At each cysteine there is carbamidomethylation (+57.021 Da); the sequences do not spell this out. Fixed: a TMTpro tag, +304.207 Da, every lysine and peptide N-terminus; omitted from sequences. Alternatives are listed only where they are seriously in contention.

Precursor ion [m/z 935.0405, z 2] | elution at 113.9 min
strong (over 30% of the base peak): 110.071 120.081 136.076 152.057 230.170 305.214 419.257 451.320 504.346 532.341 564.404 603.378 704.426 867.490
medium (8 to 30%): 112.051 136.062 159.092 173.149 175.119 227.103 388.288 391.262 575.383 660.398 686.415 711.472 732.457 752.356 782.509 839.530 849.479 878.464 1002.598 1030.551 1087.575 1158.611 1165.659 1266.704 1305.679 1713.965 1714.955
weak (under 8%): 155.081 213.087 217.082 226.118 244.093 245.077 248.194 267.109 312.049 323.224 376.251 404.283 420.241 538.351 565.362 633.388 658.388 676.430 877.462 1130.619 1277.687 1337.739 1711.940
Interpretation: NIATYYGAFIK [near certain]
Mods: only the fixed ones
Chemical formula: C77[13C]14H139N15[15N]4O22
Bonds covered: 10 of 10
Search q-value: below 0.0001
Precursor neutral mass: 1868.066 Da
Order not fixed by the main ion series: none
Peak assignments: immonium F = 120.081, immonium Y = 136.076, whole tag = 305.214, a1 = 391.262, b1 = 419.257, y1 = 451.320, a2 = 504.346, b2 = 532.341, y2 = 564.404, a3 = 575.383, b3 = 603.378, a4 = 676.430, b4-H2O = 686.415, b4 = 704.426, y3 = 711.472, y4 = 782.509, y5 = 839.530, b5-H2O = 849.479, b5 = 867.490, y6 = 1002.598, b6 = 1030.551, b7 = 1087.575, a8 = 1130.619, b8 = 1158.611, y7 = 1165.659, y8 = 1266.704, a9 = 1277.687, b9 = 1305.679, y9 = 1337.739

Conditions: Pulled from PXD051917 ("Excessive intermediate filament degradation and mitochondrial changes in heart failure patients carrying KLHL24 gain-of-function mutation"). The sample derives from Homo sapiens. enzyme=trypsin. The mass spectrometer used was Orbitrap Exploris 480, with HCD as the fragmentation method.